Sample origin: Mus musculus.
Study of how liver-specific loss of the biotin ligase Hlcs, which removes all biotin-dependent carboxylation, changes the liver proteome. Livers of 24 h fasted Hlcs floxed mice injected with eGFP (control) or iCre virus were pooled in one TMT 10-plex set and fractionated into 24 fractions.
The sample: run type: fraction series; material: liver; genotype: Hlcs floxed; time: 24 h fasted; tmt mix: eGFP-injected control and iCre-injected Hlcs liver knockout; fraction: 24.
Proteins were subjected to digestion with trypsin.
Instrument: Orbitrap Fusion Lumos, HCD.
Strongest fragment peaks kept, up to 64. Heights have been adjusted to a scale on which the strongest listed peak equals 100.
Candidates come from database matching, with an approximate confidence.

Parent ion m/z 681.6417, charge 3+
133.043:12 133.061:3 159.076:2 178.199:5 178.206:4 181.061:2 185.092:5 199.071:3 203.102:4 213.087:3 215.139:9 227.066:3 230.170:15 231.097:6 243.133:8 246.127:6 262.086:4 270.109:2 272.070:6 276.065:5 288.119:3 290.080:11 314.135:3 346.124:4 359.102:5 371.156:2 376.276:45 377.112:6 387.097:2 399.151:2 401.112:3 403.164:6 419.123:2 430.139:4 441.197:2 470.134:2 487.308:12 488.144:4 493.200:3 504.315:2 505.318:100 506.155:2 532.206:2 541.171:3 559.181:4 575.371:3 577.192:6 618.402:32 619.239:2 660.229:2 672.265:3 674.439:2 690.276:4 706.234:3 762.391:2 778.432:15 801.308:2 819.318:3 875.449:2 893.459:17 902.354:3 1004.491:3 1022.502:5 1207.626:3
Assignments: y1 +K(+229.16) 376.276, y2 +E 505.318, y3 +I 618.402, y4 +C(+57.02) 778.432, y5 +D 893.459, y6 +E 1022.502, b2 +IE 243.133, b3 +C(+57.02) 403.164, b4 +E 532.206, b5 +S 619.239, b6 +A 690.276, b7 +E 819.318, y2-H2O 487.308, y5-H2O 875.449, y6-H2O 1004.491, b6-H2O 672.265, b7-H2O 801.308, b8-H2O 902.354, a2 215.139, SA internal 159.076, TT-H2O internal 185.092, TT internal 203.102, ET-H2O internal 213.087, ET internal 231.097, EC(+57.02)-CO internal 262.086, ESA-H2O internal 270.109, EC(+57.02)-H2O internal 272.070, DC(+57.02) internal 276.065, ESA internal 288.119, EC(+57.02) internal 290.080, TED internal 346.124, C(+57.02)ES-H2O internal 359.102, C(+57.02)ES internal 377.112, EC(+57.02)E-H2O internal 401.112, EC(+57.02)E internal 419.123, EC(+57.02)ES internal 506.155, imm C(cam) 133.043, cleaved tag 230.170
Assignment: IEC(+57.02)ESAETTEDC(+57.02)IEK(+229.16) - 0.99
PTMs: carbamidomethylation on C3, carbamidomethylation on C12 and a TMT 6/10/11-plex tag on K15; Precursor mass error: +0.5 ppm; Explained intensity: 83%; Order not fixed by the main ion series: I1-E2